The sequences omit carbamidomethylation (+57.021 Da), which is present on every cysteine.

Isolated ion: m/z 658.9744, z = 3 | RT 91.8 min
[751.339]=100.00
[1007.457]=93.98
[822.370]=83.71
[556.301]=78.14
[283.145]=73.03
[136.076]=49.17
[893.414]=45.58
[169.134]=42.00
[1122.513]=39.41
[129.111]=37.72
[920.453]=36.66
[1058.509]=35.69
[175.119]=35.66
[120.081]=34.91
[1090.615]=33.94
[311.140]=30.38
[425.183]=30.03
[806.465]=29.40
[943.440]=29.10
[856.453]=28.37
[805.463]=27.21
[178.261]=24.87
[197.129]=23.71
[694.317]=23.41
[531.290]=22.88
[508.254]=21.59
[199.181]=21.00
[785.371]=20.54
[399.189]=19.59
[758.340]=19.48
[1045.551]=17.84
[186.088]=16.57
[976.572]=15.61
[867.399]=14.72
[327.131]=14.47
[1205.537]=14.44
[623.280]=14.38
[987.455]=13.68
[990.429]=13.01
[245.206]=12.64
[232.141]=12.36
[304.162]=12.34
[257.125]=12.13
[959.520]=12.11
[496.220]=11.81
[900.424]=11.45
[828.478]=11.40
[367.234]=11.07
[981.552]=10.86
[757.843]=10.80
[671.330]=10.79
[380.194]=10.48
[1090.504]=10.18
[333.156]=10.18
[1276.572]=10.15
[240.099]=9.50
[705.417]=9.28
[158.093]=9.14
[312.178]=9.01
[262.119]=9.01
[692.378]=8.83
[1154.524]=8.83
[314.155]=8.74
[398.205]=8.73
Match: QNTVQQADFSANDPFHR
Conf.: 99%
Chemical formula: C84H123N27O29
Precursor error: +1.7 ppm
Protein's organism: Rhizobium etli
Neutral mass: 1973.901 Da
Residues whose order the peaks leave open: Q1-Q6, S10-A11, P14-F15
Fragment matches:
[751.339]=100.00 = unassigned
[1007.457]=93.98 = unassigned
[822.370]=83.71 = unassigned
[556.301]=78.14 = y4
[283.145]=73.03 = unassigned
[136.076]=49.17 = unassigned
[893.414]=45.58 = unassigned
[169.134]=42.00 = unassigned
[1122.513]=39.41 = unassigned
[129.111]=37.72 = unassigned
[920.453]=36.66 = unassigned
[1058.509]=35.69 = unassigned
[175.119]=35.66 = y1
[120.081]=34.91 = Imm-F
[1090.615]=33.94 = unassigned
[311.140]=30.38 = unassigned
[425.183]=30.03 = unassigned
[806.465]=29.40 = unassigned
[943.440]=29.10 = y8
[856.453]=28.37 = unassigned
[805.463]=27.21 = unassigned
[178.261]=24.87 = unassigned
[197.129]=23.71 = unassigned
[694.317]=23.41 = unassigned
[531.290]=22.88 = unassigned
[508.254]=21.59 = unassigned
[199.181]=21.00 = unassigned
[785.371]=20.54 = y6
[399.189]=19.59 = unassigned
[758.340]=19.48 = y13-NH3++
[1045.551]=17.84 = unassigned
[186.088]=16.57 = unassigned
[976.572]=15.61 = unassigned
[867.399]=14.72 = b8-H2O
[327.131]=14.47 = b3-NH3
[1205.537]=14.44 = y10
[623.280]=14.38 = unassigned
[987.455]=13.68 = unassigned
[990.429]=13.01 = unassigned
[245.206]=12.64 = unassigned
[232.141]=12.36 = unassigned
[304.162]=12.34 = unassigned
[257.125]=12.13 = unassigned
[959.520]=12.11 = unassigned
[496.220]=11.81 = unassigned
[900.424]=11.45 = unassigned
[828.478]=11.40 = unassigned
[367.234]=11.07 = unassigned
[981.552]=10.86 = unassigned
[757.843]=10.80 = y13-H2O++
[671.330]=10.79 = y5
[380.194]=10.48 = unassigned
[1090.504]=10.18 = y9
[333.156]=10.18 = unassigned
[1276.572]=10.15 = y11
[240.099]=9.50 = unassigned
[705.417]=9.28 = unassigned
[158.093]=9.14 = y1-NH3
[312.178]=9.01 = y2
[262.119]=9.01 = unassigned
[692.378]=8.83 = unassigned
[1154.524]=8.83 = unassigned
[314.155]=8.74 = unassigned
[398.205]=8.73 = unassigned
Likely interfering peptide: YFNAAGADFEGR [z=2] - 232.141 (y2); 311.140 (b2); 425.183 (b3); 496.220 (b4); 508.254 (y4); 623.280 (y5); 694.317 (y6); 751.339 (y7); 893.414 (y9); 1007.457 (y10); 1154.524 (y11)

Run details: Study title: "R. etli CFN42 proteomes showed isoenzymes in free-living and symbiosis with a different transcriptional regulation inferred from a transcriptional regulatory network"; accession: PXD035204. organism=Rhizobium etli CFN 42. Recorded for this sample: strain: CFN42; material: free-living cells; setting: free-living culture; time: 6 h growth; medium: minimal medium with ammonium chloride and succinate. The proteins were cleaved with trypsin. Fragment spectra were generated by HCD and measured on LTQ.